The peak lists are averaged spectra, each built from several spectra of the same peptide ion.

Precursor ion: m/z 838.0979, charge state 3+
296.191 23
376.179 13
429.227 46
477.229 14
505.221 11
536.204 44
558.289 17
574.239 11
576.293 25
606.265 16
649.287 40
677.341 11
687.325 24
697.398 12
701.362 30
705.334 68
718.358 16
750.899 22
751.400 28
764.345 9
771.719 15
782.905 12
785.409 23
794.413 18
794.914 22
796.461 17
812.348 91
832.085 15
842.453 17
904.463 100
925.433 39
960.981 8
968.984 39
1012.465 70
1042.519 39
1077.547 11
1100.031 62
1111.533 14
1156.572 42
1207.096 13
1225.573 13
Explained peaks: 904.46 -> y15++; 812.35 -> y6; 1012.47 -> y8; 705.33 -> b6; 1100.03 -> y18++; 429.23 -> b4; 536.20 -> y4; 1156.57 -> y19++; 649.29 -> y5; 925.43 -> y7; 1042.52 -> y17++; 968.98 -> y16++; 701.36 -> b12++; 751.40 -> b13++ 13C; 576.29 -> b5; 687.33 -> b6-H2O; 296.19 -> b3-H2O; 785.41 -> b14-H2O++; 750.90 -> b13++; 794.91 -> b14++ 13C; 794.41 -> b14++; 558.29 -> b5-H2O; 718.36 -> y12++; 832.09 -> precursor-H2O+++; 477.23 -> int TIDF; 1111.53 -> y9; 1225.57 -> y10; 376.18 -> y3; 1207.10 -> y20++; 697.40 -> int PFKPIN; 505.22 -> int IDFE; 1077.55 -> b9; 677.34 -> a6
Putative peptide: VTIDFEPFKPINVSLYLC(+57.02)DNK, probability 0.99
Formula: C116H178N26O34S
Calculated monoisotopic mass: 2511.2719 Da
Intensity explained: 91%
Cleavages seen: 15 of 20
Order not fixed by the main ion series: P7-K9, P10-I11, D19-K21

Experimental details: Biological source: Zea mays. Fragmentation method: CID.